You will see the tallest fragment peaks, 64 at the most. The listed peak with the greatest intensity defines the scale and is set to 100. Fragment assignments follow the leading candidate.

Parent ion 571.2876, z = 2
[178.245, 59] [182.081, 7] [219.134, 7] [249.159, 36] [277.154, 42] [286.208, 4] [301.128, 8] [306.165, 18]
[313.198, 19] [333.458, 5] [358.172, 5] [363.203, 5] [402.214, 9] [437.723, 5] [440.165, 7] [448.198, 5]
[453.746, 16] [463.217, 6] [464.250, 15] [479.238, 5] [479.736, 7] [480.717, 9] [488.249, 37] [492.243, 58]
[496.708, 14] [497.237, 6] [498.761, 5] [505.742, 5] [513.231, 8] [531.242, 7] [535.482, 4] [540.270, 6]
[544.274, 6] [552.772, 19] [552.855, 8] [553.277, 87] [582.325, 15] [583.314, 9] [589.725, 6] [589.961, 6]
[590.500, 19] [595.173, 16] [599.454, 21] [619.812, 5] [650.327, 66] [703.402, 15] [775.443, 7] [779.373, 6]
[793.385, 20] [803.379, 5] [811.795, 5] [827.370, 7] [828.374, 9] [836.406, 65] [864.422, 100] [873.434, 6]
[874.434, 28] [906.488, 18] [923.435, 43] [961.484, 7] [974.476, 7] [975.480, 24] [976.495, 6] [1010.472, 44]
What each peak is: 219.134 y2, 306.165 y3, 492.243 y4, 779.373 y6, 363.203 b3, 464.250 b4, 650.327 b5, 836.406 b6, 923.435 b7, 1010.472 b8, 505.742 b8++
Proposed peptide: KSFTWWSSL
Match confidence: near certain, 99%
Mods: none
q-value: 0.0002
Protein: Zinc finger protein 775 (ZNF775, Q96BV0)
Measured neutral mass: 1140.561 Da
Order taken from the database: K1-F3

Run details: The origin of the sample is Homo sapiens. Sample conditions: material: CD34-enriched hematopoietic progenitor cells from mobilized blood; clinical group: benign (no hematological malignancy); extract: HLA class I peptides (W6/32 immunoaffinity); method: nano-LC-MS/MS, Orbitrap Fusion Lumos, CID, positive. Keep in mind that nobody digested this sample with a protease before measuring it. The peptide ions were fragmented by CID.